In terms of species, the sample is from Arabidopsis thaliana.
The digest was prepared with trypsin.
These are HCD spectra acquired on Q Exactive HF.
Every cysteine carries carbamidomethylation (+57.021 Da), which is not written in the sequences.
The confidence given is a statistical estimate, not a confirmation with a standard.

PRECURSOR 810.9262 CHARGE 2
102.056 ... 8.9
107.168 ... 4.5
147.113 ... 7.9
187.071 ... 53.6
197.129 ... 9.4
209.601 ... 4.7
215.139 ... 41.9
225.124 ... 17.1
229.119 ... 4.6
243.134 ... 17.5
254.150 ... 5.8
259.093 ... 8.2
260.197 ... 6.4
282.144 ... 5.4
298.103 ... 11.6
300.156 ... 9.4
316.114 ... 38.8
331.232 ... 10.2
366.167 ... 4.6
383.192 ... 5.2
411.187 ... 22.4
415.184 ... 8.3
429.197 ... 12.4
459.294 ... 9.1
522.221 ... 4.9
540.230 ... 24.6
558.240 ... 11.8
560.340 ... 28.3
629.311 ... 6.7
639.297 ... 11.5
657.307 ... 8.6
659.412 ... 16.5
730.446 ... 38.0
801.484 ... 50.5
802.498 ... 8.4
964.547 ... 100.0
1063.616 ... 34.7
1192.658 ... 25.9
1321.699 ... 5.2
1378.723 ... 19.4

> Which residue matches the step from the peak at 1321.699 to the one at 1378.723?
Measured gap 57.024 versus residue mass 57.021: a match to glycine (G).

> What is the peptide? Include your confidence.
ELGEEVYAAVTQALK [very high, 99%]

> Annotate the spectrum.
y1 +K 147.11; y2 +L 260.20; y3 +A 331.23; y4 +Q 459.29; y5 +T 560.34; y6 +V 659.41; y7 +A 730.45; y8 +A 801.48; y9 +Y 964.55; y10 +V 1063.62; y11 +E 1192.66; y12 +E 1321.70; y13 +G 1378.72; b2 +EL 243.13; b3 +G 300.16; b4 +E 429.20; b5 +E 558.24; b6 +V 657.31; b2-H2O 225.12; b3-H2O 282.14; b4-H2O 411.19; b5-H2O 540.23; b6-H2O 639.30; a1 102.06; a2 215.14; a6 629.31; internal GE 187.07; internal EV 229.12; internal EE 259.09; internal GEE-H2O 298.10; internal GEE 316.11; internal GEEV 415.18

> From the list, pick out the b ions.
b2, b3, b4, b5 and b6.

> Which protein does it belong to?
Factor of DNA methylation 4 (FDM4, Q9LMH6), residues 674 to 688.

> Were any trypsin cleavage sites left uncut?
None present.

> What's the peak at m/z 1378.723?
The peak at m/z 1378.723 belongs to y13, i.e. the last 13 residues (GEEVYAAVTQALK), charge 1+.